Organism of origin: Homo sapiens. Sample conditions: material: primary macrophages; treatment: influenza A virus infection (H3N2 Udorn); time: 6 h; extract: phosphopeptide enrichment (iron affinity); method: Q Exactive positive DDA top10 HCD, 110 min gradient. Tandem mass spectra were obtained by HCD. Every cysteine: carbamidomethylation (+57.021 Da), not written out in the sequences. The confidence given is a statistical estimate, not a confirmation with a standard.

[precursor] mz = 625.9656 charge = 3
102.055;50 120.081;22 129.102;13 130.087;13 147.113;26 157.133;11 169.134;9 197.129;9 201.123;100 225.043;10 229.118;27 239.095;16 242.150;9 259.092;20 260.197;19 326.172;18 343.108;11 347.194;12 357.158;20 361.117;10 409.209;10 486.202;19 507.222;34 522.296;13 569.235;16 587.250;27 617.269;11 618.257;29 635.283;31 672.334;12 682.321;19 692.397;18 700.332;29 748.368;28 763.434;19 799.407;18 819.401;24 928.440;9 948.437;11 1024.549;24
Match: CPVETLVEEAIQCAEK (99%)
Chemical formula: C78H130N20O29S2
Calculated mass: 1874.8754 Da
Backbone bonds with an ion: 12 of 15
Protein: Enoyl-CoA hydratase, mitochondrial (ECHS1, P30084)
Residues: 213-228
Protein's organism: Homo sapiens
Peaks accounted for: 147.113 (y1), 347.194 (y3), 507.222 (y4), 635.283 (y5), 748.368 (y6), 819.401 (y7), 948.437 (y8), 357.158 (b3), 486.202 (b4), 587.250 (b5), 700.332 (b6), 799.407 (b7), 928.440 (b8), 129.102 (y1-H2O), 130.087 (y1-NH3), 617.269 (y5-H2O), 618.257 (y5-NH3), 569.235 (b5-H2O), 682.321 (b6-H2O), 672.334 (a6), 169.134 (internal PV-CO), 197.129 (internal PV), 201.123 (internal VE-CO), 229.118 (internal VE), 242.150 (internal IQ), 259.092 (internal EE), 326.172 (internal PVE), 343.108 (internal CAE-H2O), 361.117 (internal CAE), 102.055 (Imm-E)